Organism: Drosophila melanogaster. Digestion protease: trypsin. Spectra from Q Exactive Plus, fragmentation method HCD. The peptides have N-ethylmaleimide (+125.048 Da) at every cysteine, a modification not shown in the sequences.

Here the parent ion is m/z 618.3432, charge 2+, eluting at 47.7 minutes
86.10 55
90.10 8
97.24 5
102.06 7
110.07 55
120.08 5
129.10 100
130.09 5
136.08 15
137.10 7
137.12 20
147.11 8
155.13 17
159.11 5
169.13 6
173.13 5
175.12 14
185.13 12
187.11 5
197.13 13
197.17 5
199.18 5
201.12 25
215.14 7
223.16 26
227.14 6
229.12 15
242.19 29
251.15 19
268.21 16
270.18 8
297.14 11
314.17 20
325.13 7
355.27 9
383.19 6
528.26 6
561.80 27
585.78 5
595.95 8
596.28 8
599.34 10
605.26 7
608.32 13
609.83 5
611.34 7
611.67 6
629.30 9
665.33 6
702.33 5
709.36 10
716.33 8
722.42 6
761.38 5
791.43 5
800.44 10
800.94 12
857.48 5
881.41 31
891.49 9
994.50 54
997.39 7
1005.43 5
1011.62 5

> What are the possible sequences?
* IKIGDNYGTVR	high, 99%

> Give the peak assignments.
86.10 (immonium L/I), 136.08 (immonium Y), 175.12 (y1), 242.19 (b2), 355.27 (b3), 561.80 (y10++), 609.83 (precursor-NH3++), 709.36 (y6), 881.41 (y8), 994.50 (y9)

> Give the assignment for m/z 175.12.
The identity of the m/z 175.12 peak is y1: the last residue (R), charge 1+.

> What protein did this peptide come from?
Tubulin-specific chaperone E (Tbce, A1Z6J5), residues 18 to 28.